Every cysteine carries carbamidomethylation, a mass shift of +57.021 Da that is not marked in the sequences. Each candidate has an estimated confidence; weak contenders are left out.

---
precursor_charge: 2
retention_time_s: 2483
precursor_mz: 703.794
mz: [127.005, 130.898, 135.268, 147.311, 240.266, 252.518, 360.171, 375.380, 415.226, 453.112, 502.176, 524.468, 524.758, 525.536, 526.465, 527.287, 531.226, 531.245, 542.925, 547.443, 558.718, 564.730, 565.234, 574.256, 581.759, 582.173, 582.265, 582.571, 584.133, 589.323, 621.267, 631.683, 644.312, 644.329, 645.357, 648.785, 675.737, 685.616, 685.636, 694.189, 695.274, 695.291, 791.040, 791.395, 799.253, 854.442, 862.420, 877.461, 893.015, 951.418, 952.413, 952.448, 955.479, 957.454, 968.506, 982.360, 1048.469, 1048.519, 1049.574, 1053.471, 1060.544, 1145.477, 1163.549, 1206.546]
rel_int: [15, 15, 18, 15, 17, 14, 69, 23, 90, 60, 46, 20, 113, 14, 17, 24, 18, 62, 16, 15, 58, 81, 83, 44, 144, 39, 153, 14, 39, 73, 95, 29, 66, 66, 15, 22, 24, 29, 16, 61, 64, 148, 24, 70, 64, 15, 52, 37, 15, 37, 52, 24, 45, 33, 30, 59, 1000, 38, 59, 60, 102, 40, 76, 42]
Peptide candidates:
  DENPCFLY[Phospho]LR, probability 99%
Explained intensity: 40%
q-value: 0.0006
Protein match: ATPase PAAT (PAAT, Q9H8K7)
Taxon: Homo sapiens
Assigned peaks: 1048.47 y7, 582.27 y8²⁺ M+1, 581.76 y8²⁺, 791.40 y5, 644.31 y4, 695.27 parent-NH3²⁺, 1145.48 y8-NH3, 951.42 y6, 531.23 y3

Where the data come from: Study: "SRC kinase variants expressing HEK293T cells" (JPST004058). The sample derives from Homo sapiens. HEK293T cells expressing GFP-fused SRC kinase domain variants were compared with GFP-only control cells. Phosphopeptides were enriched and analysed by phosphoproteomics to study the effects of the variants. Experimental condition: strain: HEK293T; material: cell lysate; extract: TiO2 phosphopeptide enrichment. Digestion was done with trypsin.